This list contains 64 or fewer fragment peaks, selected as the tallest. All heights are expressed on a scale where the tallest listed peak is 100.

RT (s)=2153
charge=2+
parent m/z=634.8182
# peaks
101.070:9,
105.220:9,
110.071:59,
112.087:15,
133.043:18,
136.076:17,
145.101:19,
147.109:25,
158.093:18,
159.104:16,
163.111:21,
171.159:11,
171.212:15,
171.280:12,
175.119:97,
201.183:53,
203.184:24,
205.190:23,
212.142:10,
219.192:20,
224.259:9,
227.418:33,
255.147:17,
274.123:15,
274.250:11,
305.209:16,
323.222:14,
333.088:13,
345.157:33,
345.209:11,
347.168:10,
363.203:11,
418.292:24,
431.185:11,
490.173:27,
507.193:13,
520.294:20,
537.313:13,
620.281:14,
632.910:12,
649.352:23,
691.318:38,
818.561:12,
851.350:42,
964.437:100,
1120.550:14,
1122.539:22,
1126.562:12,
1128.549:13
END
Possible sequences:
  [+304.2054]-IC[+57.0215]AIC[+57.0215]GDR - 65%
  [+304.2054]-LC[+57.0215]AIC[+57.0215]GDR - 30%
The sequence fits with Ile and with Leu.
Observed mass: 1267.622 Da
Peak identities for the first candidate:
175.12  y1 +R
347.17  y3 +GD
507.19  y4 +C[+57.0215]
620.28  y5 +I
691.32  y6 +A
851.35  y7 +C[+57.0215]
418.29  b1 +[+304.2054]-I
649.35  b3 +C[+57.0215]A
158.09  y1-NH3
490.17  y4-NH3
333.09  internal C[+57.0215]GD
345.16  internal C[+57.0215]AI
112.09  immonium R-NH3
133.04  immonium C(cam)

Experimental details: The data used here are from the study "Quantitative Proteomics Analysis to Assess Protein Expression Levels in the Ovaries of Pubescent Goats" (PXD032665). Species of origin: Capra hircus. The sample: strain: Anhui white goat; material: ovary; itraq mix: prepubertal and pubertal ovaries. Peptides were generated by digestion with trypsin. Mass spectrometer: Q Exactive HF.